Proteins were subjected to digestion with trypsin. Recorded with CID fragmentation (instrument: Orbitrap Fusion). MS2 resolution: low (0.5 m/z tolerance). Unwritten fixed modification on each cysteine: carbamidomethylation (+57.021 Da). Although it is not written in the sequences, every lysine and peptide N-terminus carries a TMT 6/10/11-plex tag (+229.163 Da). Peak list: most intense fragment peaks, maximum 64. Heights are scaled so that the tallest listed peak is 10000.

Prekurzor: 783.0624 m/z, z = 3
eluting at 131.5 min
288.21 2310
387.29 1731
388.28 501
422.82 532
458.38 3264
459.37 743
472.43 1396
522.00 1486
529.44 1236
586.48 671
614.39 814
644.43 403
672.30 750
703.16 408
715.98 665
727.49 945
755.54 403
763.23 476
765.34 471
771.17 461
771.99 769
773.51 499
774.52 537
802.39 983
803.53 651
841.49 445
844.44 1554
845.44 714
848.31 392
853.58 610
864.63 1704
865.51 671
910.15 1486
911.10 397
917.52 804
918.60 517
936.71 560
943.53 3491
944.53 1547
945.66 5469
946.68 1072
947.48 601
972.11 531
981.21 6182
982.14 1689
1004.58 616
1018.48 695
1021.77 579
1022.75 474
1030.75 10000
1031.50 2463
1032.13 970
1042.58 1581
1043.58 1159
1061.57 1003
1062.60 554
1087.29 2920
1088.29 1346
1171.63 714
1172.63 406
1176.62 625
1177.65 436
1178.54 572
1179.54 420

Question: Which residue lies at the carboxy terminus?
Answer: R, that is, arginine.

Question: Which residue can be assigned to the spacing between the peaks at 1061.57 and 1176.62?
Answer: That is a gap of 115.05, so it matches aspartate (D) (residue mass 115.03).

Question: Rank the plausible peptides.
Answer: {"EQANTAVVEDGSDCLAAVLR": "high, 99%"}

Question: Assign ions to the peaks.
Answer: y2 = 288.21, y3 = 387.29, y3 iso1 = 388.28, y4 = 458.38, b7++ = 472.43, b8++ = 522.00, y5 = 529.44, b12++ = 715.98, y7 = 802.39, y7 iso1 = 803.53, b6 = 844.44, b6 iso1 = 845.44, b14++ = 853.58, b15++ = 910.15, y8 = 917.52, y8 iso1 = 918.60, b7 = 943.53, b7 iso1 = 944.53, b16++ = 945.66, b17++ = 981.21, y9 = 1004.58, b18++ = 1030.75, b8 = 1042.58, b8 iso1 = 1043.58, y10 = 1061.57, y10 iso1 = 1062.60, b19++ = 1087.29, b9 = 1171.63, b9 iso1 = 1172.63, y11 = 1176.62, y11 iso1 = 1177.65

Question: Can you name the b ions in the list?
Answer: b6, b7, b8, b9, b12, b14, b15, b16, b17, b18 and b19.

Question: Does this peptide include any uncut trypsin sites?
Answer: Zero missed sites.

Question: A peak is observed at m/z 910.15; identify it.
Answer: The peak at m/z 910.15 is the ion b15++, which here means the first 15 residues (EQANTAVVEDGSDCL), charge 2+.

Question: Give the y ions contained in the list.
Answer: y2, y3, y4, y5, y7, y8, y9, y10 and y11.